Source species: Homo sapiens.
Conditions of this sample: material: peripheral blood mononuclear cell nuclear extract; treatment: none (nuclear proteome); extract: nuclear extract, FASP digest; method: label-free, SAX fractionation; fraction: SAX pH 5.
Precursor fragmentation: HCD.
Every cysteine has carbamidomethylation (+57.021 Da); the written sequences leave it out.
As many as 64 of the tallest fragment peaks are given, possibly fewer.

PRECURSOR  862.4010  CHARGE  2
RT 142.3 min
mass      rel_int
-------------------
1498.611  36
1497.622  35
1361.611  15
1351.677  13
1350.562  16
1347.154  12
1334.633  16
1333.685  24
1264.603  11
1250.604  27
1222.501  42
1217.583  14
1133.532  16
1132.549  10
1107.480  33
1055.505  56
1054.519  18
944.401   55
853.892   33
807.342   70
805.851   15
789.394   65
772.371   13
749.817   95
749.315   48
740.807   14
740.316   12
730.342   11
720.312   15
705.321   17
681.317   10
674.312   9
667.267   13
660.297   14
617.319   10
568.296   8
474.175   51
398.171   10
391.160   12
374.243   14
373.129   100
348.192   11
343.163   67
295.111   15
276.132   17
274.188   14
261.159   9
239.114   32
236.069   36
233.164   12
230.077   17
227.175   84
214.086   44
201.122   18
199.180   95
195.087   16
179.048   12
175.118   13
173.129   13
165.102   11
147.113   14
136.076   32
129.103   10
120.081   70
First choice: ILFQDYHSFVTHGC (confidence 99%)
Formula: C79H110N20O22S | Calculated monoisotopic mass: 1722.7824 Da | Share of listed intensity explained: 63% | Backbone bonds with an ion: 12 of 13 | Protein: RAS guanyl-releasing protein 2 (RASGRP2, Q7LDG7) | Position in protein: 173-186 | Neutral mass: 1722.787 Da
Marked peaks: 120.08 immonium F | 136.08 immonium Y | 173.13 internal VT-CO | 179.05 y1 | 195.09 internal HG | 199.18 a2 | 201.12 internal VT | 227.18 b2 | 233.16 internal LF-CO | 236.07 y2 | 239.11 internal TH | 261.16 internal LF | 276.13 internal FQ | 348.19 internal FVT | 373.13 y3 | 374.24 b3 | 391.16 internal FQD | 474.18 y4 | 617.32 b5 | 667.27 y11-NH3^2 | 720.31 y6 | 740.32 y12-H2O^2 | 740.81 y12-NH3^2 | 749.32 y12^2 | 805.85 y13^2 | 807.34 y7 | 853.89 prec-NH3^2 | 944.40 y8 | 1107.48 y9 | 1133.53 b9-H2O | 1222.50 y10 | 1250.60 b10 | 1334.63 b11-NH3 | 1350.56 y11 | 1351.68 b11 | 1497.62 y12